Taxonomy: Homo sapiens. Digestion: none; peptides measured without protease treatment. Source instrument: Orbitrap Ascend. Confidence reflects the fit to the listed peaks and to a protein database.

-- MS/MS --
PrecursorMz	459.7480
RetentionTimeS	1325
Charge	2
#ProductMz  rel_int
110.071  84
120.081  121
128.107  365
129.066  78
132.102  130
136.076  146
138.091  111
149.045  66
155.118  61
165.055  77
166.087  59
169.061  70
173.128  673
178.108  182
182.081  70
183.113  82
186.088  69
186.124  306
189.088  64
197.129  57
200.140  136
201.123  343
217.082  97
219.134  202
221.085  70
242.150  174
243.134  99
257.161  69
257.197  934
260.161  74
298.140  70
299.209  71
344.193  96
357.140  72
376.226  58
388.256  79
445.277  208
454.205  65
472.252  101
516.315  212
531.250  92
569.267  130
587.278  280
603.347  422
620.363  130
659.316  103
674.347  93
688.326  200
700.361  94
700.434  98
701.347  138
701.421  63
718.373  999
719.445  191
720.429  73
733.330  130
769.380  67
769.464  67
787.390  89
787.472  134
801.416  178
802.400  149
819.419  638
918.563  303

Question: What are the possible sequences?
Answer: VTDSAGKQL, 0.99

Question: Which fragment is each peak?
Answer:
m/z 132.102: y1
m/z 260.161: y2
m/z 388.256: y3
m/z 445.277: y4
m/z 516.315: y5
m/z 603.347: y6
m/z 718.373: y7
m/z 819.419: y8
m/z 201.123: b2
m/z 787.390: b8
m/z 242.150: y2-H2O
m/z 243.134: y2-NH3
m/z 700.361: y7-H2O
m/z 701.347: y7-NH3
m/z 801.416: y8-H2O
m/z 802.400: y8-NH3
m/z 183.113: b2-H2O
m/z 298.140: b3-H2O
m/z 769.380: b8-H2O
m/z 173.128: a2
m/z 129.066: int AG
m/z 186.124: int GK
m/z 189.088: int TD-CO
m/z 217.082: int TD
m/z 257.161: int KQ
m/z 344.193: int SAGK
Likely co-fragmented peptide: AKVKATTSL [z=2] - b2 200.140, y2 219.134, b3 299.209, y6 620.363, b7 700.434, b8 787.472